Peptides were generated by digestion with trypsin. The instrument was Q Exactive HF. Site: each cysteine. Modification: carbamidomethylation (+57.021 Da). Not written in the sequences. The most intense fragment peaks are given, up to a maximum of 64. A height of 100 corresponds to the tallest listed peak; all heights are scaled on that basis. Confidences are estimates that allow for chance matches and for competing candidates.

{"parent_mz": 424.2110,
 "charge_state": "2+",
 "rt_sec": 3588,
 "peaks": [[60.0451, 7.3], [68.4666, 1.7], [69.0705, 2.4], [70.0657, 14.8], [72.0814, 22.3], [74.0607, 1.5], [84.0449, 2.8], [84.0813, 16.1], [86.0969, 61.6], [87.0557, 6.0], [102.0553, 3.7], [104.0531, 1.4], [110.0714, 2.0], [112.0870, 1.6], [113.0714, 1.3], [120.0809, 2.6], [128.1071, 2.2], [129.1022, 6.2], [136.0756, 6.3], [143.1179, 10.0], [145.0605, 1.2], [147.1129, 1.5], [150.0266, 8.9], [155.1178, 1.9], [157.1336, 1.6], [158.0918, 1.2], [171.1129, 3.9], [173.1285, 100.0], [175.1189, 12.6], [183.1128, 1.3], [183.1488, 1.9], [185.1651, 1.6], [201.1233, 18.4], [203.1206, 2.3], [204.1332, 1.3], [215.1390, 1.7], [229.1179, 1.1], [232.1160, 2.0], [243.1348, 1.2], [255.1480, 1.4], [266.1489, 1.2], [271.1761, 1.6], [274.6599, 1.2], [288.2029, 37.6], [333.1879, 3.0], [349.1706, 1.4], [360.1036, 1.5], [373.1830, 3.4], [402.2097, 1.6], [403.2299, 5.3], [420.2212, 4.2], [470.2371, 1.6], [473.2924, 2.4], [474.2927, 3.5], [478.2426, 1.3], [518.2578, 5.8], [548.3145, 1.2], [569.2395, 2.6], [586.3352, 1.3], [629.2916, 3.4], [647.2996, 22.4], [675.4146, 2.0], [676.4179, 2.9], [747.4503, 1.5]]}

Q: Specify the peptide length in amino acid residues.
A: Length: 7 residues.

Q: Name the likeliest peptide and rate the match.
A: SLEDDIR
How sure: 0.99
Competing matches: nothing close

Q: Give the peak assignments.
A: a1 at 60.0451, immonium E-18 at 84.0449, immonium L/I at 86.0969, immonium E at 102.0553, immonium R-17 at 112.0870, y1-17 at 158.0918, a2 at 173.1285, y1 at 175.1189, b2-18 at 183.1128, b2 at 201.1233, LE-28 internal at 215.1390, DI internal at 229.1179, LE internal at 243.1348, y2-17 at 271.1761, y2 at 288.2029, EDD internal at 360.1036, y3 at 403.2299, y4 at 518.2578, y5-18 at 629.2916, y5 at 647.2996

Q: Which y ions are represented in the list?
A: y1, y2, y3, y4 and y5.